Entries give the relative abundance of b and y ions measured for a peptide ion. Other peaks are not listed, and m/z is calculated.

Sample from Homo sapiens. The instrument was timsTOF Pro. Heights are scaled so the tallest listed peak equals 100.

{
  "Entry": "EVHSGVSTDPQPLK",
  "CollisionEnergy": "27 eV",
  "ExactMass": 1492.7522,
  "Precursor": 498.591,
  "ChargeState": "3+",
  "productMz": [291.684, 357.250, 453.209, 510.231, 582.361, 609.299, 696.331, 697.388],
  "i": [81, 64, 58, 55, 100, 50, 20, 72],
  "ion": ["y5^2", "y3", "b4", "b5", "y5", "b6", "b7", "y6"]
}

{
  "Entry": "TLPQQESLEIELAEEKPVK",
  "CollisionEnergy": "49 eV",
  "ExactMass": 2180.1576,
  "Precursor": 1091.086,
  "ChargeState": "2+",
  "productMz": [343.234, 568.309, 600.372, 697.352, 800.451, 913.535, 1026.510, 1042.578, 1155.662, 1613.863],
  "i": [60, 100, 46, 22, 31, 77, 48, 62, 49, 29],
  "ion": ["y3", "b5", "y5", "b6", "y7", "y8", "b9", "y9", "y10", "y14"]
}

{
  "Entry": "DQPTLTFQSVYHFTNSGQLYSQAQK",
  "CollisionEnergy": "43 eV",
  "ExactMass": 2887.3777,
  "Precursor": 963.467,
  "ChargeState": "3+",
  "productMz": [244.093, 474.267, 561.299, 724.362, 736.362, 804.892, 837.446, 886.424, 962.447, 965.505, 979.474, 1022.527, 1043.503, 1117.552, 1167.561, 1223.601, 1224.103, 1274.627, 1323.153, 1324.649],
  "i": [64, 81, 43, 6, 59, 61, 51, 39, 41, 94, 48, 51, 76, 76, 100, 40, 47, 59, 64, 51],
  "ion": ["b2", "y4", "y5", "y6", "y13^2", "y14^2", "y7", "y15^2", "b17^2", "y8", "y17^2", "y9", "y18^2", "b10", "y20^2", "y11", "y21^2", "y22^2", "y23^2", "y12"]
}

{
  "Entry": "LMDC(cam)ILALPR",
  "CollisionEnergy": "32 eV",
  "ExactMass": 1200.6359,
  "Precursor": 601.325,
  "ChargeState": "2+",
  "productMz": [456.293, 520.189, 569.377, 957.519, 1088.559],
  "i": [63, 85, 100, 95, 89],
  "ion": ["y4", "b4", "y5", "y8", "y9"]
}

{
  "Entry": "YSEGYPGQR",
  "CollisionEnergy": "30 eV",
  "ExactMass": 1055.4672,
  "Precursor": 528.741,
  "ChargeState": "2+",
  "productMz": [360.199, 437.167, 457.252, 620.315, 677.337, 806.379, 893.411],
  "i": [34, 21, 100, 27, 80, 17, 47],
  "ion": ["y3", "b4", "y4", "y5", "y6", "y7", "y8"]
}

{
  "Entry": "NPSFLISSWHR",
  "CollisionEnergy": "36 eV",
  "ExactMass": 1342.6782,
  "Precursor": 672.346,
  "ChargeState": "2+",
  "productMz": [446.203, 585.289, 672.321, 672.372, 785.405, 898.489, 1045.558, 1132.590],
  "i": [52, 100, 60, 15, 80, 50, 51, 34],
  "ion": ["b4", "y4", "y5", "b6", "y6", "y7", "y8", "y9"]
}

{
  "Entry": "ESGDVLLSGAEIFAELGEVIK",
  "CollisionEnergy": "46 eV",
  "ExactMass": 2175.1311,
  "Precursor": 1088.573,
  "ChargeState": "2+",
  "productMz": [488.199, 545.329, 601.283, 658.413, 714.367, 787.456, 801.399, 858.420, 858.493, 1005.562, 1247.688, 1318.652, 1318.725, 1375.747, 1462.779, 1575.863],
  "i": [51, 100, 45, 37, 53, 47, 55, 43, 42, 21, 11, 18, 21, 51, 56, 27],
  "ion": ["b5", "y5", "b6", "y6", "b7", "y7", "b8", "b9", "y8", "y9", "y11", "b13", "y12", "y13", "y14", "y15"]
}

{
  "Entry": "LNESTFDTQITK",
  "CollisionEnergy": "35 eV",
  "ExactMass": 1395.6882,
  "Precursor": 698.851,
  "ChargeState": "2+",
  "productMz": [228.134, 248.160, 357.177, 361.245, 444.209, 489.303, 545.257, 590.351, 692.325, 705.378, 852.446, 953.494, 1036.458, 1040.526, 1149.542, 1169.568, 1283.611],
  "i": [40, 66, 32, 29, 31, 51, 38, 41, 9, 72, 100, 23, 39, 64, 18, 55, 25],
  "ion": ["b2", "y2", "b3", "y3", "b4", "y4", "b5", "y5", "b6", "y6", "y7", "y8", "b9", "y9", "b10", "y10", "y11"]
}

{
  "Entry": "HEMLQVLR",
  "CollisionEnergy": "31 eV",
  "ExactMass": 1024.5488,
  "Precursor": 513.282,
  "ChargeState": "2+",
  "productMz": [267.109, 387.271, 398.149, 515.330, 628.414, 639.292, 759.455, 888.497],
  "i": [81, 22, 49, 44, 60, 31, 70, 100],
  "ion": ["b2", "y3", "b3", "y4", "y5", "b5", "y6", "y7"]
}

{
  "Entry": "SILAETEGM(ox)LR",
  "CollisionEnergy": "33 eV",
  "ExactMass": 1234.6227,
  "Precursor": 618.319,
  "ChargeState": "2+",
  "productMz": [288.203, 314.207, 385.245, 435.238, 492.260, 621.302, 722.350, 851.393, 922.430, 948.434, 1035.514],
  "i": [100, 57, 41, 17, 53, 71, 51, 78, 93, 13, 69],
  "ion": ["y2", "b3", "b4", "y3", "y4", "y5", "y6", "y7", "y8", "b9", "y9"]
}

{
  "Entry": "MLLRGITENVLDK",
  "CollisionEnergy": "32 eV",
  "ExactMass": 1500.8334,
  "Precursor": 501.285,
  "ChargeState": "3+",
  "productMz": [245.132, 286.173, 358.216, 572.820, 588.335, 620.858, 629.362, 818.425, 1127.624, 1144.632, 1257.716],
  "i": [52, 56, 42, 69, 60, 60, 100, 58, 60, 58, 27],
  "ion": ["b2", "b5^2", "b3", "y10^2", "y5", "b11^2", "y11^2", "y7", "b10", "y10", "y11"]
}

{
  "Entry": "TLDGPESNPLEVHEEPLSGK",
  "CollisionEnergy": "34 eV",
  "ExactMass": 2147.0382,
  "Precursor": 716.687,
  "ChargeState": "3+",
  "productMz": [291.166, 330.166, 501.303, 619.325, 630.346, 667.851, 700.315, 724.873, 759.388, 768.389, 814.358, 824.378, 881.436, 896.447, 909.947, 967.461, 972.963, 995.516, 1024.003, 1124.558, 1334.695],
  "i": [37, 44, 31, 56, 40, 56, 25, 55, 39, 70, 60, 27, 100, 47, 50, 87, 60, 40, 43, 36, 49],
  "ion": ["y3", "b3", "y5", "y11^2", "y6", "y12^2", "b7", "y13^2", "y7", "y14^2", "b8", "b15^2", "y16^2", "y8", "y17^2", "y18^2", "b18^2", "y9", "y19^2", "y10", "y12"]
}